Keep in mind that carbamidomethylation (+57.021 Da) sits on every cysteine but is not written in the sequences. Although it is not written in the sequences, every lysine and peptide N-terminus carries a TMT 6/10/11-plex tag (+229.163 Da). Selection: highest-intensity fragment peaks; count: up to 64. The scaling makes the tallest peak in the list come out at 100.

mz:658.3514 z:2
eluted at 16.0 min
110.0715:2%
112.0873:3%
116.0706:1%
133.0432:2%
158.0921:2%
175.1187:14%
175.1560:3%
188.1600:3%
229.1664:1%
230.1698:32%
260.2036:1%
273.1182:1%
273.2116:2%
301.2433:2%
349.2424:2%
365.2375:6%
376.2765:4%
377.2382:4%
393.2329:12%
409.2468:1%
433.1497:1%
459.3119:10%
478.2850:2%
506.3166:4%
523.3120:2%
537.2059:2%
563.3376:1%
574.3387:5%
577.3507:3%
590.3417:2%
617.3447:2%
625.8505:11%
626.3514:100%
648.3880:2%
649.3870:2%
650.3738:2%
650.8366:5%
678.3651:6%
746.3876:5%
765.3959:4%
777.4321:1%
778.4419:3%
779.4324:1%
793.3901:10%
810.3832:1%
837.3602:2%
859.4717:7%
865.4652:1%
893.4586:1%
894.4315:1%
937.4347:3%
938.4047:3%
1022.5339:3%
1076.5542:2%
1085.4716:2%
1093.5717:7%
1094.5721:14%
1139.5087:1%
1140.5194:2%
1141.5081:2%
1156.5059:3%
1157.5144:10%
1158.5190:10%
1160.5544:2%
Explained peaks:
- y(1)+ +K, 376.2765
- y(2)+ +M(+15.99), 523.3120
- y(5)+ +GDD, 810.3832
- b(1)+ +Y, 393.2329
- b(2)+ +L, 506.3166
- b(3)+ +G, 563.3376
- b(4)+ +D, 678.3651
- b(5)+ +D, 793.3901
- y(2)-CH4SO+, 459.3119
- y(3)-CH4SO+, 574.3387
- y(5)-CH4SO+, 746.3876
- y(6)-CH4SO+, 859.4717
- a(1)+, 365.2375
- a(4)+, 650.3738
- a(5)+, 765.3959
- precursor-CH4SO++, 626.3514
- cleaved tag, 230.1698
Assignment: YLGDDM(+15.99)K, 0.90
Share of listed intensity explained: 57% | Cleavages seen: 6 of 6 | Precursor neutral mass: 1314.688 Da | Stretches of unproven order: none
Looks chimeric with: FTVAESCDR/2 at m/z 657.32, with y(1)+ 175.1187, b(2)+ 478.2850, y(4)+ 537.2059, b(3)+ 577.3507, b(4)+ 648.3880, b(5)+ 777.4321

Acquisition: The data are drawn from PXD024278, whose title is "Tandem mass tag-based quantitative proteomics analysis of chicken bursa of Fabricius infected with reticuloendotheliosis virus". Species of origin: Gallus gallus. The study examines how reticuloendotheliosis virus infection changes the proteome of the chicken bursa of Fabricius over time. Uninfected control chickens were compared with chickens 7, 14, 21 and 28 days after intraperitoneal infection, three chickens per group, using TMT labelling with all groups pooled in each multiplexed set. Experimental condition: strain: specific-pathogen-free chicken; material: bursa of Fabricius; fraction: 5. Protease for the digest: trypsin. Acquired on Q Exactive Plus with HCD.